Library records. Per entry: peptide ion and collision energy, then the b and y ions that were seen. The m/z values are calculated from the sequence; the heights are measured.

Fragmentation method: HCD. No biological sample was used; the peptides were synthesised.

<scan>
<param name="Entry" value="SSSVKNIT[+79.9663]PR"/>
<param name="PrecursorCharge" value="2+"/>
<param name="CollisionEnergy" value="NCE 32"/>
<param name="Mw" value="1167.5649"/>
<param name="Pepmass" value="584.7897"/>
<MZ>272.172 808.408 680.313 404.707 175.119 497.758 262.103 361.172 489.267 603.310 175.071 453.186 541.274 716.394 994.508 907.476</MZ>
<relInt>1.00 0.11 0.09 0.08 0.06 0.06 0.04 0.04 0.04 0.04 0.03 0.03 0.03 0.03 0.03 0.02</relInt>
<label>"y2" "y6" "y5" "y6(2+)" "y1" "y8(2+)" "b3" "b4" "b5" "b6" "b2" "y3" "y9(2+)" "b7" "y8" "y7"</label>
</scan>

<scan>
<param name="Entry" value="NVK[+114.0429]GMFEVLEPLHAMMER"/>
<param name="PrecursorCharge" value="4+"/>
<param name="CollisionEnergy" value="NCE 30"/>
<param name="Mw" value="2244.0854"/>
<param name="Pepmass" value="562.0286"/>
<MZ>492.741 613.805 663.339 984.475 387.673 557.263 637.280 677.999 774.339 920.429 727.860 214.119 566.242 578.279 644.318 801.394 791.387 1113.518 887.423 1019.498 175.119 444.215 456.257 304.162 435.202 513.278</MZ>
<relInt>1.00 0.58 0.38 0.38 0.28 0.21 0.21 0.19 0.19 0.19 0.17 0.13 0.13 0.09 0.09 0.09 0.08 0.08 0.07 0.07 0.06 0.05 0.05 0.03 0.03 0.03</relInt>
<label>"y8(2+)" "y10(2+)" "y11(2+)" "y8" "y6(2+)" "y9(2+)" "y5" "y16(3+)" "y6" "b7" "y12(2+)" "b2" "y4" "y14(3+)" "b5" "y13(2+)" "b6" "y9" "y7" "b8" "y1" "y7(2+)" "b3" "y2" "y3" "b4"</label>
</scan>

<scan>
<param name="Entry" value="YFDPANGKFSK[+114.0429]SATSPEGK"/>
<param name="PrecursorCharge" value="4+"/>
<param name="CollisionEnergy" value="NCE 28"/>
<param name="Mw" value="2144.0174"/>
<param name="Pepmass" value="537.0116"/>
<MZ>573.960 776.378 612.302 618.309 430.230 311.139 517.262 860.437 719.370 204.134 689.346 811.910 426.166 147.113 626.812 661.325 509.762 553.278 690.859 594.256 1252.617 215.618 333.177 486.233 564.261</MZ>
<relInt>1.00 0.60 0.57 0.48 0.31 0.25 0.25 0.25 0.24 0.23 0.23 0.20 0.17 0.08 0.08 0.06 0.05 0.04 0.04 0.03 0.03 0.02 0.02 0.02 0.02</relInt>
<label>"y16(3+)" "y8" "y17(3+)" "y6" "y4" "b2" "y5" "y16(2+)" "y13(2+)" "y2" "y7" "y15(2+)" "b3" "y1" "y11(2+)" "y18(3+)" "y9(2+)" "y10(2+)" "y12(2+)" "b5" "y11" "y4(2+)" "y3" "b12(3+)" "b10(2+)"</label>
</scan>

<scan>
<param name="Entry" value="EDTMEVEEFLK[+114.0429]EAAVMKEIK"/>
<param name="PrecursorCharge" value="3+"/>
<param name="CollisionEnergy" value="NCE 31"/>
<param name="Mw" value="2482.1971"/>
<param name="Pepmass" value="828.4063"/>
<MZ>1004.027 939.506 889.971 1018.560 346.124 1069.547 760.929 818.480 245.077 825.450 889.518 1120.071 648.375 260.197 630.853 747.443 1260.698 147.113 517.334 687.395 389.239 606.208 1373.782 477.165 509.784 1177.585 445.262</MZ>
<relInt>1.00 0.93 0.69 0.37 0.35 0.33 0.29 0.27 0.26 0.24 0.24 0.23 0.22 0.21 0.20 0.17 0.16 0.15 0.14 0.12 0.10 0.09 0.09 0.08 0.05 0.05 0.03</relInt>
<label>"y16(2+)" "y15(2+)" "y14(2+)" "y9" "b3" "y17(2+)" "y12(2+)" "y7" "b2" "y13(2+)" "y8" "y18(2+)" "y5" "y2" "y10(2+)" "y6" "y10" "y1" "y4" "y11(2+)" "y3" "b5" "y11" "b4" "y9(2+)" "y19(2+)" "y8(2+)"</label>
</scan>

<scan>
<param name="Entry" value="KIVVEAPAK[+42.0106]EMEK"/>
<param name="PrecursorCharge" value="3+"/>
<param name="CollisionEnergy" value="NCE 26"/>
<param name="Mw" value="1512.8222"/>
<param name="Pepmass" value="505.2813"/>
<MZ>437.721 874.434 640.403 569.366 777.381 706.344 473.239 440.323 536.238 147.113 407.196 276.155 285.186 341.255 353.676 945.471 320.705 369.231 808.493</MZ>
<relInt>1.00 0.33 0.32 0.24 0.18 0.15 0.08 0.07 0.06 0.04 0.03 0.02 0.02 0.02 0.02 0.02 0.01 0.01 0.01</relInt>
<label>"y7(2+)" "y7" "b6" "b5" "y6" "y5" "y8(2+)" "b4" "y4" "y1" "y3" "y2" "b5(2+)" "b3" "y5(2+)" "y8" "b6(2+)" "b7(2+)" "b8"</label>
</scan>